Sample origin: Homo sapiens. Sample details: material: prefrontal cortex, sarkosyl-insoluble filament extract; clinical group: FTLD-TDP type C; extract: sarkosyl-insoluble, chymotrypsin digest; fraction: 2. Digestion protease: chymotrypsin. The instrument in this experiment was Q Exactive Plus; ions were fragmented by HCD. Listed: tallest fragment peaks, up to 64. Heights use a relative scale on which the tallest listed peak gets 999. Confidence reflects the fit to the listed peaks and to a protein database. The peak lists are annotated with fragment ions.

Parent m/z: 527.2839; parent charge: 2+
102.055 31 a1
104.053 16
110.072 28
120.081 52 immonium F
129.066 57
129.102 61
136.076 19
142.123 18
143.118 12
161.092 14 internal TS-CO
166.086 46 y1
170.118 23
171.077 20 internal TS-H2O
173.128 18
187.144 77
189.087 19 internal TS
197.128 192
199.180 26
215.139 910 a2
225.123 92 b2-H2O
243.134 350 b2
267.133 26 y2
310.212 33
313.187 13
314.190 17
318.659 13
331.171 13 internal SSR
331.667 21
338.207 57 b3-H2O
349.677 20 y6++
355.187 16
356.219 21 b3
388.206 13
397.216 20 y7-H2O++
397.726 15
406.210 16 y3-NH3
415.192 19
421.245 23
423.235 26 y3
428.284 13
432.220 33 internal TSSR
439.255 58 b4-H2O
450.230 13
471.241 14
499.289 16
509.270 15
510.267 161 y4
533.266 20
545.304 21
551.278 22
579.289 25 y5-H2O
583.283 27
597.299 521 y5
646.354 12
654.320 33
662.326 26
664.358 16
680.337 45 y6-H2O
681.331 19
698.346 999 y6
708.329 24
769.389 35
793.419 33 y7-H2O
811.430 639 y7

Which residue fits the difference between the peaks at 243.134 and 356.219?
The separation is 113.085, consistent with leucine or isoleucine (L/I) at residue mass 113.084.

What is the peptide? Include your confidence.
EIITSSRTF
Estimated confidence: 0.99

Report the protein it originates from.
Pleckstrin homology domain-containing family A member 2 (PLEKHA2, Q9HB19), residues 268 to 276.